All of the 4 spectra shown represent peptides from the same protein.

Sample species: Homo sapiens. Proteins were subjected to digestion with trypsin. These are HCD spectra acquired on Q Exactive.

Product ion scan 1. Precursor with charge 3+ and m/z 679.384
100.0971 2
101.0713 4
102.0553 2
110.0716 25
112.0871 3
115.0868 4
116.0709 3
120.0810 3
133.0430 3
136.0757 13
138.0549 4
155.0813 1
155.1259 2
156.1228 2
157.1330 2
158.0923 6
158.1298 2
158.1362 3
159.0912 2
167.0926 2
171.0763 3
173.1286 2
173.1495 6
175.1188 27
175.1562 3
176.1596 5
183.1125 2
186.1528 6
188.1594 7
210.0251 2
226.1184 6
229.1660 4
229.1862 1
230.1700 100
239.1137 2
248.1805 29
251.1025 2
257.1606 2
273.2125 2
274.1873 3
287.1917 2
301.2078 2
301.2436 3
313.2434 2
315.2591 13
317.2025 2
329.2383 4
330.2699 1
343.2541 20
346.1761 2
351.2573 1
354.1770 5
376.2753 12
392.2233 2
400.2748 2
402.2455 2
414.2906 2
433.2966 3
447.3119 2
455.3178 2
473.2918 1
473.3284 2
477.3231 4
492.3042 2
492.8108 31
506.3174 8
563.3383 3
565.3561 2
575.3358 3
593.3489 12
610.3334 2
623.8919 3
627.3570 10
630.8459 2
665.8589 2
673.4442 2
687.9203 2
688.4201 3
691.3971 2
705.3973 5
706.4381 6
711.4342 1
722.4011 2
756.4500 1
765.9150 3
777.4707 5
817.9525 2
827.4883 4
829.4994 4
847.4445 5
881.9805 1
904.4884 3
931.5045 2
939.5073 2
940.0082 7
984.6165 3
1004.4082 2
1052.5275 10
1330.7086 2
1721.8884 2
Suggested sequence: (tmt)-LYSIAC(cam)DK(tmt)PQQVR
Posterior probability: 0.99
Fragment assignments:
175.1188 y1
274.1873 y2
402.2455 y3
627.3570 y5
984.6165 y6
492.8108 y6^2+
1330.7086 y9
665.8589 y9^2+
722.4011 y10^2+
765.9150 y11^2+
847.4445 y12^2+
343.2541 b1
506.3174 b2
593.3489 b3
706.4381 b4
777.4707 b5
1052.5275 b7
705.3973 b8^2+
817.9525 b10^2+
881.9805 b11^2+
158.0923 y1-17
257.1606 y2-17
610.3334 y5-17
575.3358 b3-18
688.4201 b4-18
315.2591 a1
565.3561 a3
354.1770 internal PQQ
711.4342 internal K(tmt)PQQ
101.0713 immonium Q
112.0871 immonium R-17
133.0430 immonium C(cam)
136.0757 immonium Y
230.1700 whole tag

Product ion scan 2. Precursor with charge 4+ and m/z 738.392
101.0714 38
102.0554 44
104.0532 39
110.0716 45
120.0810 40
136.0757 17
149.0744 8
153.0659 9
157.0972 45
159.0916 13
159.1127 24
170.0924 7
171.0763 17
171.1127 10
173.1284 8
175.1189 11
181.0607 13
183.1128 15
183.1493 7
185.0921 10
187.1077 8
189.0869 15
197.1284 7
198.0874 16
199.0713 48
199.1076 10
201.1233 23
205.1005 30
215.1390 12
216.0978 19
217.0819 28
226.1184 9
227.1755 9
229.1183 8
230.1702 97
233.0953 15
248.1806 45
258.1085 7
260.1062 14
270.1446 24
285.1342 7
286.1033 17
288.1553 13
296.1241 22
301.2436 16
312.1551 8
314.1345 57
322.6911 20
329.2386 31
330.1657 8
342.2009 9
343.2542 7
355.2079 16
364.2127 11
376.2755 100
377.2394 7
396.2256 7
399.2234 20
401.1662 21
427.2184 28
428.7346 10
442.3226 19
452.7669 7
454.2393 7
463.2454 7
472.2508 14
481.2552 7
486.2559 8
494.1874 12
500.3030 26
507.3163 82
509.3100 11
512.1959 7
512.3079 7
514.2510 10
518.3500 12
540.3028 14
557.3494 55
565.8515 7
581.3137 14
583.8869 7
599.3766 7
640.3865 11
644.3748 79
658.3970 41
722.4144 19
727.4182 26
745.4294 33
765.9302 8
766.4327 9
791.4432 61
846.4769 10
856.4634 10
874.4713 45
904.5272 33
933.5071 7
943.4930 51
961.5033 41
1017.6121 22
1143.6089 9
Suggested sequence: (tmt)-VLDTSESVTMQSPTDILLFHMK(tmt)
Posterior probability: 0.90
Fragment assignments:
376.2755 y1
507.3163 y2
644.3748 y3
322.6911 y3^2+
791.4432 y4
396.2256 y4^2+
904.5272 y5
452.7669 y5^2+
1017.6121 y6
509.3100 y6^2+
565.8515 y7^2+
722.4144 y10^2+
765.9302 y11^2+
329.2386 b1
442.3226 b2
557.3494 b3
658.3970 b4
745.4294 b5
874.4713 b6
961.5033 b7
640.3865 b4-18
727.4182 b5-18
856.4634 b6-18
943.4930 b7-18
1143.6089 b9-18
301.2436 a1
846.4769 a6
933.5071 a7
157.0972 internal SP-28
159.1127 internal SV-28
171.0763 internal TS-18
171.1127 internal PT-28
173.1284 internal VT-28
183.1128 internal VT-18
185.0921 internal SP
187.1077 internal SV
189.0869 internal TS
198.0874 internal QS-18
199.0713 internal DT-18
199.1076 internal PT
201.1233 internal VT
205.1005 internal TM-28
216.0978 internal QS
217.0819 internal DT
227.1755 internal IL
229.1183 internal LD
233.0953 internal TM
260.1062 internal MQ
270.1446 internal SVT-18
285.1342 internal FH
288.1553 internal SVT
296.1241 internal PTD-18
312.1551 internal LDT-18
314.1345 internal PTD
330.1657 internal LDT
342.2009 internal DIL
401.1662 internal SPTD
427.2184 internal PTDI
540.3028 internal PTDIL
101.0714 immonium Q
102.0554 immonium E
104.0532 immonium M
110.0716 immonium H
120.0810 immonium F
230.1702 whole tag
766.4327 y11^2+ M+1

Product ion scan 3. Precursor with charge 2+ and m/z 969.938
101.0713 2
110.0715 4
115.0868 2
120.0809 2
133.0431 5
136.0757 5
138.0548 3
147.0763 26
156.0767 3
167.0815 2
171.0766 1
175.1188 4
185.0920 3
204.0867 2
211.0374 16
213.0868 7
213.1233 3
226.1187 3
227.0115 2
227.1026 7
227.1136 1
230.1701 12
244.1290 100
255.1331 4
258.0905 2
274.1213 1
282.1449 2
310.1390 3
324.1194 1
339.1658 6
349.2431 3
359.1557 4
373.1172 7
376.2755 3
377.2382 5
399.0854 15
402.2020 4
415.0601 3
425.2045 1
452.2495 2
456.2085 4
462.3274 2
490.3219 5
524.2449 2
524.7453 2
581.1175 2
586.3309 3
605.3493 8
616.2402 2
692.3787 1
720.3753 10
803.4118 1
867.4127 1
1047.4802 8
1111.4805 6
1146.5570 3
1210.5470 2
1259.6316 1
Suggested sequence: (tmt)-FIDDM(ox)EDVLC(cam)PDPQ
Posterior probability: 0.99
Fragment assignments:
147.0763 y1
244.1290 y2
359.1557 y3
456.2085 y4
616.2402 y5
377.2382 b1
490.3219 b2
605.3493 b3
720.3753 b4
867.4127 b5
1111.4805 b7
1210.5470 b8
226.1187 y2-18
227.1026 y2-17
803.4118 b5-64
1047.4802 b7-64
1146.5570 b8-64
1259.6316 b9-64
349.2431 a1
462.3274 a2
692.3787 a4
185.0920 internal PD-28
213.0868 internal PD
258.0905 internal C(cam)P
274.1213 internal LC(cam)
310.1390 internal PDP
373.1172 internal C(cam)PD
101.0713 immonium Q
120.0809 immonium F
133.0431 immonium C(cam)
230.1701 whole tag

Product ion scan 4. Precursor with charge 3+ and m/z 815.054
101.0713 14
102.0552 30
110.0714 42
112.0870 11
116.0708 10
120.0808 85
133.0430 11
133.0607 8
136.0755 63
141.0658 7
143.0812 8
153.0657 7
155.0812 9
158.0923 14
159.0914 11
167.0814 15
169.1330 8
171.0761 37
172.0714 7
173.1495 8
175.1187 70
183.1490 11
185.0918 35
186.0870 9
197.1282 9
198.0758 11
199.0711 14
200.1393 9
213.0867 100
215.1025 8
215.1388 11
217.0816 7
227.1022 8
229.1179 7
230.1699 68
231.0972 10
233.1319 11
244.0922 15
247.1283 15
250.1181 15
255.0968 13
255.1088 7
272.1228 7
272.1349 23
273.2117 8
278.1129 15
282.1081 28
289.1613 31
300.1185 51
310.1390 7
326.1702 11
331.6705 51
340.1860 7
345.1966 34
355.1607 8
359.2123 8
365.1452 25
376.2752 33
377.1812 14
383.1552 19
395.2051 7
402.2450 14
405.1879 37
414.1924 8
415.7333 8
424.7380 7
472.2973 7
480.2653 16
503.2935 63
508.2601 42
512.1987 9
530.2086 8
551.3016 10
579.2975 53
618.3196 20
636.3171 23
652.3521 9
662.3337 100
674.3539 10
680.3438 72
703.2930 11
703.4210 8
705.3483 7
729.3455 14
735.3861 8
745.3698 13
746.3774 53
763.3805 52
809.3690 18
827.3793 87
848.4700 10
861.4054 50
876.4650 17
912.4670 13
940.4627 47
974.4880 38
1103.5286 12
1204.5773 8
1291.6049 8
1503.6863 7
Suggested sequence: (tmt)-DYATM(ox)LPDSTEIDQDTINR
Posterior probability: 0.99
Fragment assignments:
175.1187 y1
289.1613 y2
402.2450 y3
503.2935 y4
618.3196 y5
746.3774 y6
861.4054 y7
974.4880 y8
1103.5286 y9
1204.5773 y10
1291.6049 y11
1503.6863 y13
345.1966 b1
508.2601 b2
579.2975 b3
680.3438 b4
827.3793 b5
940.4627 b6
158.0923 y1-17
272.1349 y2-17
729.3455 y6-17
662.3337 b4-18
763.3805 b5-64
876.4650 b6-64
480.2653 a2
551.3016 a3
652.3521 a4
912.4670 a6
185.0918 internal PD-28
197.1282 internal TI-18
199.0711 internal DT-18
213.0867 internal PD
215.1388 internal TI
217.0816 internal DT
229.1179 internal ID
231.0972 internal TE
244.0922 internal DQ
282.1081 internal PDS-18
300.1185 internal PDS
326.1702 internal LPD
530.2086 internal PDSTE
101.0713 immonium Q
102.0552 immonium E
112.0870 immonium R-17
136.0755 immonium Y
230.1699 whole tag

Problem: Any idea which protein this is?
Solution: Collagen alpha-2(VI) chain (COL6A2, P12110).

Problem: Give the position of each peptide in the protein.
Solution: VLDTSESVTMQSPTDILLFHMK (50-71), DYATMLPDSTEIDQDTINR (215-233), LYSIACDKPQQVR (772-784), FIDDMEDVLCPDPQ (797-810).

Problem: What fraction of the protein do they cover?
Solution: 68 of its 1019 residues (7%).